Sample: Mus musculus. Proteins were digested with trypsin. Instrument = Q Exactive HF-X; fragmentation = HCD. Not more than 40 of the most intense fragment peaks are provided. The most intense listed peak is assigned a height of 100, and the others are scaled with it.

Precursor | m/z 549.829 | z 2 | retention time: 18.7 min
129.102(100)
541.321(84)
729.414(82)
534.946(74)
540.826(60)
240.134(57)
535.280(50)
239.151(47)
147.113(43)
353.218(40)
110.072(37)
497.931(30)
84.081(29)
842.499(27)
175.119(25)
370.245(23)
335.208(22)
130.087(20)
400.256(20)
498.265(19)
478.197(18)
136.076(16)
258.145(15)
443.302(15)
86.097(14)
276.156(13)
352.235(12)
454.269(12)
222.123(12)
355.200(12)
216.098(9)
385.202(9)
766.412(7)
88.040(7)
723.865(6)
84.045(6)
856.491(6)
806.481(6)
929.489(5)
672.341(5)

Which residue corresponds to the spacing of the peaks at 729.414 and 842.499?
The spacing of 113.085 matches leucine or isoleucine (L/I), whose residue mass is 113.084.

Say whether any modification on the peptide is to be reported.
No modification to report.

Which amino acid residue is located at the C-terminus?
Lysine, i.e. K.

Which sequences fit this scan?
* QKLPEKVEK (high)

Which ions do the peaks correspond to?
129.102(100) y1-18
541.321(84) precursor-17(2+)
729.414(82) y6
534.946(74) n/a
540.826(60) precursor-18(2+)
240.134(57) b2-17
535.280(50) n/a
239.151(47) b2-18
147.113(43) y1
353.218(40) b3-17
110.072(37) n/a
497.931(30) n/a
84.081(29) imm K-17
842.499(27) y7
175.119(25) n/a
370.245(23) b3
335.208(22) n/a
130.087(20) y1-17
400.256(20) n/a
498.265(19) n/a
478.197(18) n/a
136.076(16) n/a
258.145(15) y2-18
443.302(15) n/a
86.097(14) imm L/I
276.156(13) y2
352.235(12) b3-18
454.269(12) internal-PEKV
222.123(12) n/a
355.200(12) internal-PEK
216.098(9) n/a
385.202(9) n/a
766.412(7) n/a
88.040(7) n/a
723.865(6) n/a
84.045(6) imm E-18
856.491(6) n/a
806.481(6) b7-17
929.489(5) n/a
672.341(5) n/a

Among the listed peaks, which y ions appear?
y1, y2, y6 and y7.

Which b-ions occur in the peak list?
b3.

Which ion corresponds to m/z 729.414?
The ion observed at m/z 729.414 is y6. It represents the last 6 residues (PEKVEK), charge 1+.

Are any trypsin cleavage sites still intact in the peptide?
Cleavage did not occur after K2 and K6; the total is 2.